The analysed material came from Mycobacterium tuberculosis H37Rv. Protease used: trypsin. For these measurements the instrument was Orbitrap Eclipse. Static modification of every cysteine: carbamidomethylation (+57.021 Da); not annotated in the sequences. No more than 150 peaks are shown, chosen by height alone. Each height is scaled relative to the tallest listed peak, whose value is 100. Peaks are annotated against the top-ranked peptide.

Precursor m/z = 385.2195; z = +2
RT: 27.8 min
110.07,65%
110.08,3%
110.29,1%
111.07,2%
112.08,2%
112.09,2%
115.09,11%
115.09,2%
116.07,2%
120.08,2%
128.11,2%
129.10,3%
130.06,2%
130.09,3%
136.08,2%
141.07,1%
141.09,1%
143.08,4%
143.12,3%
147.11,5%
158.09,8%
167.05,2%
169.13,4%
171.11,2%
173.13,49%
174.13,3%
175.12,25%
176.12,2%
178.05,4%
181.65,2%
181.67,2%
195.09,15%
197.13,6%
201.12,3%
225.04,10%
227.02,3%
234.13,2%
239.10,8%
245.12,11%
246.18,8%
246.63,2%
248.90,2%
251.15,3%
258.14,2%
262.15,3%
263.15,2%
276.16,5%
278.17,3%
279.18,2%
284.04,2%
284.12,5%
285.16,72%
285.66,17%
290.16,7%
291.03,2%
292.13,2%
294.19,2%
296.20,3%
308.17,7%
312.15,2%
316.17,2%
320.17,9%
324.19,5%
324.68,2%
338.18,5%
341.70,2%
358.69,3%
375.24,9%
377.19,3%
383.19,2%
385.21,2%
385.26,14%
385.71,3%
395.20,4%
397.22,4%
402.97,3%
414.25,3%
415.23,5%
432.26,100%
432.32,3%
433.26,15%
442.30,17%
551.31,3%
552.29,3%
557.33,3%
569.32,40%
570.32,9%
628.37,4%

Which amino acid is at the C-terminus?
Arginine [R].

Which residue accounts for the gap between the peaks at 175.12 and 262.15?
The interval measures 87.03 and matches serine (S), residue mass 87.03.

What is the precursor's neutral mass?
Subtract 1.00728 from the m/z and multiply the result by 2: 768.424 Da.

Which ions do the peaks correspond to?
175.12  y1
262.15  y2
375.24  y3
432.26  y4
569.32  y5
285.16  y5^2
341.70  y6^2
201.12  b2
338.18  b3
395.20  b4
158.09  y1-NH3
245.12  y2-NH3
415.23  y4-NH3
551.31  y5-H2O
552.29  y5-NH3
276.16  y5-H2O^2
320.17  b3-H2O
377.19  b4-H2O
173.13  a2
143.12  int GL-CO
171.11  int GL
195.09  int HG
251.15  int LH
258.14  int GLS
308.17  int LHG
110.07  imm. H
112.09  imm. R-NH3
111.07  imm. H 13C
174.13  a2 13C
176.12  y1 13C
285.66  y5^2 13C
433.26  y4 13C
570.32  y5 13C

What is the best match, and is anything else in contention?
SLHGLSR [99%]

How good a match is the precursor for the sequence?
Compared with the calculated m/z (385.2194), the error amounts to +0.3 ppm.

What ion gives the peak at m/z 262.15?
Identity of m/z 262.15: y2 - the last 2 residues (SR), charge 1+.

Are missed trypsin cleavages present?
Missed sites: 0.

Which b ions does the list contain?
b2, b3 and b4.